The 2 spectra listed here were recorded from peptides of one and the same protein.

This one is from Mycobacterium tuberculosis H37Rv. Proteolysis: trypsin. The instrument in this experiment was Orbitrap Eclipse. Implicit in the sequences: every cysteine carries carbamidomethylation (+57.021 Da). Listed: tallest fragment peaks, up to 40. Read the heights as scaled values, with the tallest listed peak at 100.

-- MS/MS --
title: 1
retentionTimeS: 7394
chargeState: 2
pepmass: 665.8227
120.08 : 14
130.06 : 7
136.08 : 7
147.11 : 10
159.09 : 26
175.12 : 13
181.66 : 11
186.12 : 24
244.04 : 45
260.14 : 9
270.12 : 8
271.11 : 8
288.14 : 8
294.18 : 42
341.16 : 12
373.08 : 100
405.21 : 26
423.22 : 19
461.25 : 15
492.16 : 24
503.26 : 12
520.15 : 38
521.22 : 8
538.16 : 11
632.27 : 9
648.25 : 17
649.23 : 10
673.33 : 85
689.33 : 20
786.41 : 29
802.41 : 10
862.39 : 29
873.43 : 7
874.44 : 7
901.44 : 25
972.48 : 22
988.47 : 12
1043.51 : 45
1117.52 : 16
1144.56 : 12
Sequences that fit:
  WTAADIPDQTGR (very high)
Fragment assignments:
175.12	y1
461.25	y4
673.33	y6
786.41	y7
901.44	y8
972.48	y9
1043.51	y10
1144.56	y11
288.14	b2
341.16	b3-H2O
260.14	a2
159.09	imm W

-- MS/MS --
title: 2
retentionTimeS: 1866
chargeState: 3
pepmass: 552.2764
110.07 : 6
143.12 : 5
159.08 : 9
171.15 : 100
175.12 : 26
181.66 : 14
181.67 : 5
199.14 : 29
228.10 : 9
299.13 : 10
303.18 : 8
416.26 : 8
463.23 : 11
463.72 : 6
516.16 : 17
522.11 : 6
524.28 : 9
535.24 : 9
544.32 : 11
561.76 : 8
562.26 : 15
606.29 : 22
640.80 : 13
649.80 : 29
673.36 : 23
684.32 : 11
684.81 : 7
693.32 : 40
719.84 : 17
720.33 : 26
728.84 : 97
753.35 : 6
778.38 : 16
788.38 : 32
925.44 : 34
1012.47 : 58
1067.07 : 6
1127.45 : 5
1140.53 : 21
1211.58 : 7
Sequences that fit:
  VVASSAQSHDEQLQR (very high)
Fragment assignments:
175.12	y1
303.18	y2
416.26	y3
544.32	y4
673.36	y5
788.38	y6
925.44	y7
463.23	y7++
1012.47	y8
1140.53	y9
1211.58	y10
606.29	y10++
649.80	y11++
693.32	y12++
728.84	y13++
778.38	y14++
199.14	b2
561.76	y9-H2O++
562.26	y9-NH3++
640.80	y11-H2O++
684.32	y12-H2O++
684.81	y12-NH3++
719.84	y13-H2O++
720.33	y13-NH3++
171.15	a2
159.08	int. AS
110.07	imm H

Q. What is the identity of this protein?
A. Probable oxidoreductase (Rv0068, O53613).

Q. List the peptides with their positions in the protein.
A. WTAADIPDQTGR (4-15), VVASSAQSHDEQLQR (272-286).

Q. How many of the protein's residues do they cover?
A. Coverage by residue: 27 of 303 (9%).